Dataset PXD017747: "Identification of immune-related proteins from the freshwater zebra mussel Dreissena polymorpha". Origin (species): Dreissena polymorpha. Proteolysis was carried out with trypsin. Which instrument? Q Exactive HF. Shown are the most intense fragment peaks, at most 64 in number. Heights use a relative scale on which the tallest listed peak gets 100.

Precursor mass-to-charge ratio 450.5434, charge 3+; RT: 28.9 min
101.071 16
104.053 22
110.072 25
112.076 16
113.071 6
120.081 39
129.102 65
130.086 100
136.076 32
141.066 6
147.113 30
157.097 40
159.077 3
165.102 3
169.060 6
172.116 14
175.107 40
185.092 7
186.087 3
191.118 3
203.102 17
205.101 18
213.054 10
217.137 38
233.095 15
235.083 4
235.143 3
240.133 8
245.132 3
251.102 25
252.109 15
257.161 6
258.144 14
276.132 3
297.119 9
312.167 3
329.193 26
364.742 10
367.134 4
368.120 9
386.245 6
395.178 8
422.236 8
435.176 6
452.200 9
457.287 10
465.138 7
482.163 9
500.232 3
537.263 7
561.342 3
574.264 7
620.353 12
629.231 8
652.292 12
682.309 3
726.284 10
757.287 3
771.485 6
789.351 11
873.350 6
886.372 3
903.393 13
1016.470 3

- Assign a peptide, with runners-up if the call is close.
  1) TTMINHDDFQK	near certain, 99%

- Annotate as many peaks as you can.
  101.07 imm. Q | 104.05 imm. M | 110.07 imm. H | 120.08 imm. F | 129.10 y1-H2O | 130.09 y1-NH3 | 147.11 y1 | 175.11 a2 | 185.09 b2-H2O | 203.10 b2 | 205.10 int. TM-CO | 217.14 int. MI-CO | 233.10 int. TM | 245.13 int. MI | 252.11 int. NH | 257.16 y2-H2O | 258.14 y2-NH3 | 276.13 int. FQ | 367.13 int. NHD | 368.12 int. HDD | 395.18 y6(2+) | 422.24 y3 | 452.20 y7(2+) | 482.16 int. NHDD | 500.23 y8-NH3(2+) | 537.26 y4 | 574.26 y9(2+) | 652.29 y5 | 789.35 y6 | 886.37 y7-NH3 | 903.39 y7 | 1016.47 y8